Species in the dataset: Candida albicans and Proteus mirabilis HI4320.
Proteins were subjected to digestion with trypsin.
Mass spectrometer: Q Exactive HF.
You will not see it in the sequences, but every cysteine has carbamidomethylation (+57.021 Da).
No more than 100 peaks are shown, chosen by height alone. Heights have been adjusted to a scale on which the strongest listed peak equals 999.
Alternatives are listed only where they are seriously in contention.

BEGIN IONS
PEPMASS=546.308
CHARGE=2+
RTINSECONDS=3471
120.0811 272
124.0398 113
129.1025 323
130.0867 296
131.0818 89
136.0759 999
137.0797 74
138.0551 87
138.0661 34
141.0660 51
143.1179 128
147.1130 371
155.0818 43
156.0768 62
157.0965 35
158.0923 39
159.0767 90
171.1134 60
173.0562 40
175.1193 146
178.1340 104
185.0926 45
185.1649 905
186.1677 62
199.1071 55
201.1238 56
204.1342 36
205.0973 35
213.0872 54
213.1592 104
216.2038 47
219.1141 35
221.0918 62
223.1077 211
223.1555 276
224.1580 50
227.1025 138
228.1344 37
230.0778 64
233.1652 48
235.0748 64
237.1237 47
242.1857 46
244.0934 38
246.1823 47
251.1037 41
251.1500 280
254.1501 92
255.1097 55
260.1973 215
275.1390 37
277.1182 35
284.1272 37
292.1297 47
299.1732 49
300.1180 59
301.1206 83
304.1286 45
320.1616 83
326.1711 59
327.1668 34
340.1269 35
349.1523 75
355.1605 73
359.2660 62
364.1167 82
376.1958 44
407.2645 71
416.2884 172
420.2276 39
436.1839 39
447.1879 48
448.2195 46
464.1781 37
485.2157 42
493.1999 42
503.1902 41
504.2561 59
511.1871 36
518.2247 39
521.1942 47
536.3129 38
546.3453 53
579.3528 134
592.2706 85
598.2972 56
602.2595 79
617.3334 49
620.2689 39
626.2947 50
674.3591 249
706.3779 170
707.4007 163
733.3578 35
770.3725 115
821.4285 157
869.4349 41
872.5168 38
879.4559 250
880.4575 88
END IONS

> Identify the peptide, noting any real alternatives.
1. VIGDGAYGVLK: 99%

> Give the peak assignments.
y1+ at 147.11; y2+ at 260.20; y3+ at 359.27; y4+ at 416.29; y5+ at 579.35; y7+ at 707.40; y9+ at 879.46; b2+ at 213.16; b8+ at 733.36; y1-H2O+ at 129.10; y1-NH3+ at 130.09; a2+ at 185.16; a3+ at 242.19; int. GDG at 230.08; int. DGA at 244.09; int. GAY at 292.13; int. YGV at 320.16; int. GAYG at 349.15; Y immonium at 136.08; Y immonium M+1 at 137.08; a2+ M+1 at 186.17; y9+ M+1 at 880.46

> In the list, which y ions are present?
y1, y2, y3, y4, y5, y7 and y9.

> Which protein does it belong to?
Peptide chain release factor 1 (prfA, B4EVR7, Proteus mirabilis), residues 166 to 176.

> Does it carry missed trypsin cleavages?
No site was missed.